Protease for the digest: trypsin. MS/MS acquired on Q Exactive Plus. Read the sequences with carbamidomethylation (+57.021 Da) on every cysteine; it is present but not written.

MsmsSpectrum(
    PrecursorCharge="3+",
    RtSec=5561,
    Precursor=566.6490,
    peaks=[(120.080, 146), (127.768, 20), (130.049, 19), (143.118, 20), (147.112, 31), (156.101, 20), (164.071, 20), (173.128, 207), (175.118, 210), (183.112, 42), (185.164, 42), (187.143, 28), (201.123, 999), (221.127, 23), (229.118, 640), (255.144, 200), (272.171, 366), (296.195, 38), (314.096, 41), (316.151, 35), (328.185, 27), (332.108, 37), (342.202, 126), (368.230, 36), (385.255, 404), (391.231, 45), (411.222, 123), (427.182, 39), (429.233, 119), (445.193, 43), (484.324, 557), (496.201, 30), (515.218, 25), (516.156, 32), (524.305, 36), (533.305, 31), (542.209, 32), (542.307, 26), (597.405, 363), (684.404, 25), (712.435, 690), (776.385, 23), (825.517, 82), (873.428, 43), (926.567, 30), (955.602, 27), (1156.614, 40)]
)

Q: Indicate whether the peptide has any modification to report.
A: None.

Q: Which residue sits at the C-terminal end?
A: Arginine (R)

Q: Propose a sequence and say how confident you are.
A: DLLSLDDTIDLVIPR (99%)

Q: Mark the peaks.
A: 175.118 [y(1)] | 201.123 [a(2)] | 229.118 [b(2)] | 255.144 [y(2)-NH3] | 272.171 [y(2)] | 314.096 [int DDT-H2O] | 316.151 [int SLD] | 328.185 [int DLV] | 332.108 [int DDT] | 342.202 [b(3)] | 368.230 [y(3)-NH3] | 385.255 [y(3)] | 411.222 [b(4)-H2O] | 429.233 [b(4)] | 445.193 [int LDDT] | 484.324 [y(4)] | 524.305 [b(5)-H2O] | 597.405 [y(5)] | 712.435 [y(6)] | 825.517 [y(7)] | 926.567 [y(8)] | 1156.614 [y(10)]

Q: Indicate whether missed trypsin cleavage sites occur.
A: Zero missed sites.

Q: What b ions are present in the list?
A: b2, b3 and b4.